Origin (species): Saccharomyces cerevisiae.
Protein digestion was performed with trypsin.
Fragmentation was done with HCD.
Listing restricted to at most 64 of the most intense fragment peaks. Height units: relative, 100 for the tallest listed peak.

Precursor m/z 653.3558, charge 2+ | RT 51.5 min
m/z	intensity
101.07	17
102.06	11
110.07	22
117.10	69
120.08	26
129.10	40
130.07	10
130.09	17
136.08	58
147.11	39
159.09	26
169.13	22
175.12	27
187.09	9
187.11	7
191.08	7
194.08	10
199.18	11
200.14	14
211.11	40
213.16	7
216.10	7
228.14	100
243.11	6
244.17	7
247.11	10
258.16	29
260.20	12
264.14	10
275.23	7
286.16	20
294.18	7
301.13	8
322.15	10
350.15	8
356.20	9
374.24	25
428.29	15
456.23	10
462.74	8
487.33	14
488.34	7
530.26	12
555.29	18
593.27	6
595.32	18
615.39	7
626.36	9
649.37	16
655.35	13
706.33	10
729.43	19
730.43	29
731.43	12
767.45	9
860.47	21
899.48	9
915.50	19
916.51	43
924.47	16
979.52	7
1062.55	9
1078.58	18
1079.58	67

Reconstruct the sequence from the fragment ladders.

Precursor: m/z 653.3558; charge: 2+; neutral mass: 1304.697 Da.

y series, read from the C-terminus, beginning at water plus a proton (19.018):
y1 147.11: +128.09 = K
y2 260.20: +113.09 = L/I
y3 374.24: +114.04 = N
y4 487.33: +113.09 = L/I
y5 615.39: +128.06 = Q
y6 729.43: +114.04 = N
y7 915.50: +186.07 = W
y8 1078.58: +163.08 = Y
MH+ - last y ion: 227.12 = a gap that fits A + R, or L/I + N, or Q + V (order open)

Combined: [227.12]YWNQLNLK. These steps give only the mass of each gap. Any L could be I.

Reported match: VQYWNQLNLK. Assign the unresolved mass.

VQ accounts for the 227.12 gap (calc. 227.127).
Calculated mass 1304.688 Da; observed 1304.697 Da.

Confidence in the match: confident
Marked peaks: {"y(1)": 147.11, "y(2)": 260.20, "y(3)": 374.24, "y(4)": 487.33, "y(5)": 615.39, "y(6)": 729.43, "y(7)": 915.50, "y(8)": 1078.58, "b(2)": 228.14, "y(1)-H2O": 129.10, "y(1)-NH3": 130.09, "b(2)-NH3": 211.11, "a(2)": 200.14, "internal NQL": 356.20, "imm. Q": 101.07, "imm. Y": 136.08, "imm. W": 159.09}